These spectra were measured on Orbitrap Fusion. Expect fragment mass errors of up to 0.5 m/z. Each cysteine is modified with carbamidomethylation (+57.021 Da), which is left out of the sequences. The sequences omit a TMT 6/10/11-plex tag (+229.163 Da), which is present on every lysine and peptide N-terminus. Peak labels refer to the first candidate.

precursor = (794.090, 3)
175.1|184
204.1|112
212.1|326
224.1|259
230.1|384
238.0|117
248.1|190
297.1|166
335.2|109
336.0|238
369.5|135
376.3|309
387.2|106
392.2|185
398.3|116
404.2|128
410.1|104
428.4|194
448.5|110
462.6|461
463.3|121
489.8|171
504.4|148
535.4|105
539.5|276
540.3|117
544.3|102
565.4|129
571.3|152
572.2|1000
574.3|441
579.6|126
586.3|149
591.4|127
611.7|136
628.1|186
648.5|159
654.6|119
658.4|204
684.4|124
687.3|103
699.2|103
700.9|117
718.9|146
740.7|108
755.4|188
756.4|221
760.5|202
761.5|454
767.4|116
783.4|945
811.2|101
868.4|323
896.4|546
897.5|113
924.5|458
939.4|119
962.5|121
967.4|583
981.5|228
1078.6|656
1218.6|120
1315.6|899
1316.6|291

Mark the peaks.
175.1  y1
387.2  y3
756.4  y6
924.5  y8
462.6  y8++
981.5  y9
1078.6  y10
404.2  b2
572.2  b4
783.4  b6
896.4  b7
967.4  b8
574.3  y11-H3PO4++
1218.6  y12-H3PO4
1315.6  y13-H3PO4
376.3  a2
761.5  p-H3PO4+++
897.5  b7 isotope

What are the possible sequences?
  SSPAPNLAPAS(ph)PGPAQLQLVR: 0.99